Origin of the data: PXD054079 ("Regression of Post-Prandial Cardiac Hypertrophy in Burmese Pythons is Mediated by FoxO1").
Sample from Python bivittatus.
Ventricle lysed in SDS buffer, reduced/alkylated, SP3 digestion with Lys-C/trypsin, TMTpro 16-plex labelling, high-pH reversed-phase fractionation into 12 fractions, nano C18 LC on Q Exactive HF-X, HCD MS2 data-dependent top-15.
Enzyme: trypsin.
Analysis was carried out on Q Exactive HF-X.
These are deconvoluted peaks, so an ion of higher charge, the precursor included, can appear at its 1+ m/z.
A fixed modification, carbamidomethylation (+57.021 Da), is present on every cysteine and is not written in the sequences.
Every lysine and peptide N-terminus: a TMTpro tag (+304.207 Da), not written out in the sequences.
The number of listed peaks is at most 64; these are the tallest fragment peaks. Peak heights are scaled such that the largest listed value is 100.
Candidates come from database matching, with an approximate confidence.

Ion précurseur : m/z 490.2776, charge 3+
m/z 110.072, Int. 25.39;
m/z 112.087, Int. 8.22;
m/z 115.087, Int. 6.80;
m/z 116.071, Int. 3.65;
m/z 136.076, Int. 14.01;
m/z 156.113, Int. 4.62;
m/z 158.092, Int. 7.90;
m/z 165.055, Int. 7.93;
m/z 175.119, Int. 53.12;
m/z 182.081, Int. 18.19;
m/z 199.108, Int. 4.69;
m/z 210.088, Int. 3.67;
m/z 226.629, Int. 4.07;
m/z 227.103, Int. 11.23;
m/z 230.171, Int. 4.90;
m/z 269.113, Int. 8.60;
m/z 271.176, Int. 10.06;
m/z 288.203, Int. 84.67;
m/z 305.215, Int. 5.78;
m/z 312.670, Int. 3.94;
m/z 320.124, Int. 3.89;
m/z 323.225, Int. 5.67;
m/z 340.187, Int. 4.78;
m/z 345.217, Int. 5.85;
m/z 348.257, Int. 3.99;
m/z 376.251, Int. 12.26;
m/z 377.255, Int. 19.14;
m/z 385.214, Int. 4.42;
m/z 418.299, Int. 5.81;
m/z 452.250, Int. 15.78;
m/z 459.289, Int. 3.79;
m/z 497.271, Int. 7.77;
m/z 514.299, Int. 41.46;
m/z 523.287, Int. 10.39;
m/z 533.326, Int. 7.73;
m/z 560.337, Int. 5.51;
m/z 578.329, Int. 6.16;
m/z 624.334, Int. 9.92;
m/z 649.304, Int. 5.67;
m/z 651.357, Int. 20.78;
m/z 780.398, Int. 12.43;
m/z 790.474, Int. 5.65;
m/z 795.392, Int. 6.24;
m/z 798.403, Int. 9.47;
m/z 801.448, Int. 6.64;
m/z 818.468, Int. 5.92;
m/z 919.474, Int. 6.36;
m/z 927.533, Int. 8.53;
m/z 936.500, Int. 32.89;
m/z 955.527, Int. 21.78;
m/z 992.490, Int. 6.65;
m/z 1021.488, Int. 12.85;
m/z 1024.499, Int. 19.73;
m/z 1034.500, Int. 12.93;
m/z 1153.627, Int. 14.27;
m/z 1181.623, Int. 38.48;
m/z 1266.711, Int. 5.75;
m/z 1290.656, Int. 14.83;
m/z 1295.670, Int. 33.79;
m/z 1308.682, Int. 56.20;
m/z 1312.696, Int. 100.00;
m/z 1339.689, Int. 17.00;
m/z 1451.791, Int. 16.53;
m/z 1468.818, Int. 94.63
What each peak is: 110.072 imm(H), 112.087 imm(R-NH3), 158.092 y1-NH3, 175.119 y1, 271.176 y2-NH3, 288.203 y2, 305.215 intact tag, 340.187 PEL internal, 345.217 b3²⁺, 418.299 b1, 497.271 y4-NH3, 514.299 y4, 533.326 b2, 651.357 y5, 780.398 y6, 790.474 a4, 801.448 b4-NH3, 818.468 b4, 919.474 y7-NH3, 927.533 a5, 936.500 y7, 955.527 b5, 1034.500 y8-NH3, 1153.627 a7, 1181.623 b7, 1468.818 parent
Match: IDREHPELR, high
Modified residues: only the fixed ones
Formula: C57[13C]7H106N18[15N]2O19
Calculated mass: 1467.8119 Da
Explained intensity: 52%
Bonds covered: 7 of 8
Source protein: Secernin-3 (SCRN3, A0A9F2R015)
Location: 196-204
Precursor neutral mass: 1467.811 Da